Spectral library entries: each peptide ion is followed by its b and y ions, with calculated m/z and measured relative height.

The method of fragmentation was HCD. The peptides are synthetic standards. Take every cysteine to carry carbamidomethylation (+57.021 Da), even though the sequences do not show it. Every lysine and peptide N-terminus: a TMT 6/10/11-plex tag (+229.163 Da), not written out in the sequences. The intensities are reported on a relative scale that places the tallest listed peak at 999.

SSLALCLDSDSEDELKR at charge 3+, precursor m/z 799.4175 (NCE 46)
175.119 : 470 <y1>
317.202 : 260 <b1>
323.234 : 50 <y3(2+)>
387.755 : 130 <y4(2+)>
404.234 : 599 <b2>
445.269 : 40 <y5(2+)>
517.318 : 709 <b3>
532.377 : 30 <y2>
553.306 : 90 <y7(2+)>
588.355 : 999 <b4>
645.461 : 60 <y3>
654.336 : 30 <y9(2+)>
701.440 : 280 <b5>
774.503 : 120 <y4>
861.470 : 80 <b6>
889.530 : 30 <y5>
974.554 : 10 <b7>
1018.573 : 10 <y6>
1089.581 : 30 <b8>
1105.605 : 70 <y7>
1220.632 : 10 <y8>
1291.640 : 10 <b10>
1307.664 : 40 <y9>
1422.691 : 20 <y10>

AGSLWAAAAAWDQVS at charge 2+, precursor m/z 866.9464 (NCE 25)
106.050 : 26 <y1>
205.118 : 53 <y2>
301.207 : 26 <b1>
333.177 : 92 <y3>
448.204 : 66 <y4>
558.345 : 118 <b4>
634.283 : 92 <y5>
705.320 : 39 <y6>
744.424 : 197 <b5>
776.357 : 53 <y7>
815.461 : 289 <b6>
886.498 : 368 <b7>
957.536 : 487 <b8>
1028.573 : 618 <b9>
1099.610 : 999 <b10>
1285.689 : 131 <b11>
1400.716 : 92 <b12>
1528.775 : 39 <b13>

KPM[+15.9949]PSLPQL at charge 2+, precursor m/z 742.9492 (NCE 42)
132.102 : 20 <y1>
260.160 : 190 <y2>
357.213 : 609 <y3>
464.788 : 20 <b4(2+)>
470.297 : 30 <y4>
508.304 : 410 <b5(2+)>
564.846 : 80 <b6(2+)>
587.428 : 999 <b1>
654.382 : 20 <y6>
684.481 : 40 <b2>
831.516 : 30 <b3>
1015.601 : 40 <b5>
1128.685 : 10 <b6>

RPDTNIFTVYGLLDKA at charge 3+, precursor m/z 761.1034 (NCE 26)
447.313 : 333 <y2>
562.340 : 999 <y3>
587.825 : 333 <b8(2+)>
637.359 : 999 <b9(2+)>
675.424 : 999 <y4>
718.890 : 666 <b10(2+)>
747.401 : 666 <b11(2+)>
788.508 : 333 <y5>
803.943 : 666 <b12(2+)>
845.529 : 999 <y6>
860.485 : 333 <b13(2+)>
1008.593 : 666 <y7>

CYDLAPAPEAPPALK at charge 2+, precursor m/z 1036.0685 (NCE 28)
376.276 : 190 <y1>
390.201 : 90 <b1>
489.360 : 70 <y2>
526.321 : 20 <y8(2+)>
553.264 : 60 <b2>
560.397 : 30 <y3>
610.366 : 10 <y10(2+)>
657.450 : 90 <y4>
668.291 : 509 <b3>
754.502 : 779 <y5>
781.375 : 400 <b4>
825.540 : 170 <y6>
852.412 : 999 <b5>
949.465 : 40 <b6>
954.582 : 10 <y7>
1020.502 : 270 <b7>
1051.635 : 320 <y8>
1122.672 : 30 <y9>
1219.725 : 440 <y10>
1246.598 : 60 <b9>
1290.762 : 70 <y11>
1317.635 : 120 <b10>
1403.846 : 50 <y12>

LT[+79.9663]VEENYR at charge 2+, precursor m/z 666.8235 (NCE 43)
175.119 : 999 <y1>
338.182 : 280 <y2>
343.254 : 559 <b1>
452.225 : 500 <y3>
581.268 : 390 <y4>
710.310 : 100 <y5>
809.379 : 270 <y6>